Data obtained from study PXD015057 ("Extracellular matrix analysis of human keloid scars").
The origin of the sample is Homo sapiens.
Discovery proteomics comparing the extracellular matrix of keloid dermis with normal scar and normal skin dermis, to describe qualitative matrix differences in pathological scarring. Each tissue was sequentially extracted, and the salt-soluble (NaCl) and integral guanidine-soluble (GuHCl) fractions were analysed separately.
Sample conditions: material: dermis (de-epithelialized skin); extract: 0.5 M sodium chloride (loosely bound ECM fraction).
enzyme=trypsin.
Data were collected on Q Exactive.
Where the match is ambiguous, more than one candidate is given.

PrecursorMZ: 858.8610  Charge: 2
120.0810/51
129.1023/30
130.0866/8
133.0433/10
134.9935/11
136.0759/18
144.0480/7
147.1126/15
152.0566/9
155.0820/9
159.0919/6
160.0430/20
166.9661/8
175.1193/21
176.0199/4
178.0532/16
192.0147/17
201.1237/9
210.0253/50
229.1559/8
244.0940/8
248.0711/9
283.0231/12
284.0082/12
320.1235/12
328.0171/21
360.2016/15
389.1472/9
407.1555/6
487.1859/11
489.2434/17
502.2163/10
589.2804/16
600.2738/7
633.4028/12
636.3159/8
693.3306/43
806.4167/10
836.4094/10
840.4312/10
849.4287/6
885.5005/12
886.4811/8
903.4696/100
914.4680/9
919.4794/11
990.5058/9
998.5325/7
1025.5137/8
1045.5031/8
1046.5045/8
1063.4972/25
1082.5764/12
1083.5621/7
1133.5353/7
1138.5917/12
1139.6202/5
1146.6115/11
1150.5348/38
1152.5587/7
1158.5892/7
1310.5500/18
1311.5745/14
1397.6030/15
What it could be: {"DGFSC[Carbamidomethyl]SC[Carbamidomethyl]PLGFEGQR": "99%"}
Formula: C71H105N21O25S2
Mass error: +2.5 ppm
Cleavages seen: 11 of 14
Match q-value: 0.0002
Protein match: Slit homolog 3 protein (SLIT3, O75094)
Protein positions: 978-992
Protein's organism: Homo sapiens
Precursor neutral mass: 1715.707 Da
Order taken from the database: D1-F3, G13-Q14
Interpreted peaks:
- 903.47: y8
- 120.08: immonium F
- 693.33: y6
- 1150.53: y10
- 1063.50: y9
- 175.12: y1
- 1310.55: y11
- 489.24: y4
- 1397.60: y12
- 360.20: y3
- 320.12: b3
- 133.04: immonium C(cam)
- 806.42: y7
- 389.15: b4-H2O
- 248.07: int(SC[Carbamidomethyl])
- 1046.50: y9-H2O+i
- 1045.50: y9-H2O
- 636.32: y5
- 407.16: b4